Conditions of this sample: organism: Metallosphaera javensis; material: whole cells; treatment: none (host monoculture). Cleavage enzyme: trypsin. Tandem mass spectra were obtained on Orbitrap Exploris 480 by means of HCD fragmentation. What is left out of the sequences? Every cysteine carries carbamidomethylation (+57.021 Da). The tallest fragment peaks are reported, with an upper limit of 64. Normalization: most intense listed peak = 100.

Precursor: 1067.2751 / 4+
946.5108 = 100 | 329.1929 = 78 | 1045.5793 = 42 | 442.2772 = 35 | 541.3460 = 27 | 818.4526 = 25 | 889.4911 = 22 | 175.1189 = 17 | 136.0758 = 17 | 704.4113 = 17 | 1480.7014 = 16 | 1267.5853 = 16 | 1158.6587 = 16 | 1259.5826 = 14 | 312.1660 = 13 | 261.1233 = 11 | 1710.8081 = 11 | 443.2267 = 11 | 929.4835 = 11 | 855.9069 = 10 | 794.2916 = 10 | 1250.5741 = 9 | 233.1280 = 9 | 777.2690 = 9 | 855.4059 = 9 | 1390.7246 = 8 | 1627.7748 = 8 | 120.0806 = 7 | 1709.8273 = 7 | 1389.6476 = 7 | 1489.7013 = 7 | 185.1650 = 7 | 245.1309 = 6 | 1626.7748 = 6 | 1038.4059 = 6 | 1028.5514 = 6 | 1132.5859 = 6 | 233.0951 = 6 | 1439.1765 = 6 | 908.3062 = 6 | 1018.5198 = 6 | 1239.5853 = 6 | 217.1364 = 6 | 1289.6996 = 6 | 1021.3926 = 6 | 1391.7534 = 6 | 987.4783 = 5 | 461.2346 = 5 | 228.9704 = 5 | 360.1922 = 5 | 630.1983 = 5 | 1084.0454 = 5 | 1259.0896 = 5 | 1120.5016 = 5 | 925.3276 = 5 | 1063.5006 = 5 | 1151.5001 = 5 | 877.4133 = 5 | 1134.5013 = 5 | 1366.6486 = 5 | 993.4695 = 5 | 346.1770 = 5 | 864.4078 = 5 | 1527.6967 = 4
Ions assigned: y9 at 946.5108 | y3 at 329.1929 | y10 at 1045.5793 | y4 at 442.2772 | y5 at 541.3460 | y7 at 818.4526 | y8 at 889.4911 | y1 at 175.1189 | immonium Y at 136.0758 | y6 at 704.4113 | b25-17^2 at 1480.7014 | y11 at 1158.6587 | b21^2+i at 1259.5826 | y3-17 at 312.1660 | PY internal at 261.1233 | y9-17 at 929.4835 | b7 at 794.2916 | b11 at 1250.5741 | PY-28 internal at 233.1280 | b7-17 at 777.2690 | immonium F at 120.0806 | MI internal at 245.1309 | b9 at 1038.4059 | y10-17 at 1028.5514 | TM internal at 233.0951 | b8-17 at 908.3062 | MI-28 internal at 217.1364 | y12 at 1289.6996 | b9-17 at 1021.3926 | PYV internal at 360.1922 | b6-17 at 630.1983 | b21^2 at 1259.0896 | b8 at 925.3276 | b10 at 1151.5001 | TML internal at 346.1770
Possible peptides:
- SSQDDNFMILVPMFHVHQWGFPYVTMLVGANYVLPGR (99%)
Neutral mass: 4265.071 Da | Order not fixed by the main ion series: S1-F7, P12-F21, P22-T25, P35-G36